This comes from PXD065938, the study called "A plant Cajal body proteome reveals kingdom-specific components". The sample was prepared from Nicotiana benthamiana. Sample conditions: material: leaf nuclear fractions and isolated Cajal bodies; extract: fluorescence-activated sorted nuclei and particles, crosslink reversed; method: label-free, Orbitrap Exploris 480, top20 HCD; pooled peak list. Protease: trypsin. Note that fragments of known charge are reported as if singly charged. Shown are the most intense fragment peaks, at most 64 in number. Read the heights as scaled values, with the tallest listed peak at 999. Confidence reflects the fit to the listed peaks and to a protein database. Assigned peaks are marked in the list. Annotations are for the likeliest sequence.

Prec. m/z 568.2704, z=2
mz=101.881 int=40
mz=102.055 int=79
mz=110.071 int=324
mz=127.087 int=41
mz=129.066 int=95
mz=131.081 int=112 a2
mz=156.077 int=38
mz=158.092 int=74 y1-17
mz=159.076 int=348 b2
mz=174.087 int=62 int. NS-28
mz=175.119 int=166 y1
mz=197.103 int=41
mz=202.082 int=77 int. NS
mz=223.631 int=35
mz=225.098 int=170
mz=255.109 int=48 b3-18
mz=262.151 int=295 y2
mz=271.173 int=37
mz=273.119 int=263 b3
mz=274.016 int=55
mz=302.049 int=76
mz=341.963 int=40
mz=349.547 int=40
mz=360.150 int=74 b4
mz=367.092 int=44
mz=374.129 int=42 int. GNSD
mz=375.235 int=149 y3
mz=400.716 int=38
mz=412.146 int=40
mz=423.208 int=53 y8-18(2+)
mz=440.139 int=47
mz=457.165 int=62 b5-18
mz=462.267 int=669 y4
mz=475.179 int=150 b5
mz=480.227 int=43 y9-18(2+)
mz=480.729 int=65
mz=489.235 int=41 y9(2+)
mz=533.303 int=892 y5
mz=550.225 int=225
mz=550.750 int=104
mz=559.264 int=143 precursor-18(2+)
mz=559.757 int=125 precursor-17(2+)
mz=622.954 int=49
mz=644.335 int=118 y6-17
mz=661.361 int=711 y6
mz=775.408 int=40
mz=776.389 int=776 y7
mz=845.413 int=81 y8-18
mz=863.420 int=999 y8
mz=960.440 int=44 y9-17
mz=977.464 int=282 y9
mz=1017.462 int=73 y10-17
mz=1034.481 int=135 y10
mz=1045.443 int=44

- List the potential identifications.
  1) TGNSDQASLSR	0.99

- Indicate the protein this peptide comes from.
  Uncharacterized protein LOC104231139 isoform X1 (LOC104231139, A0A1U7X7C8, Nicotiana sylvestris), residues 858 to 868 (shared; other genes: 2).

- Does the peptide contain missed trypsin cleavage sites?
  Count: 0.

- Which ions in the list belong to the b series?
  b2, b3, b4 and b5.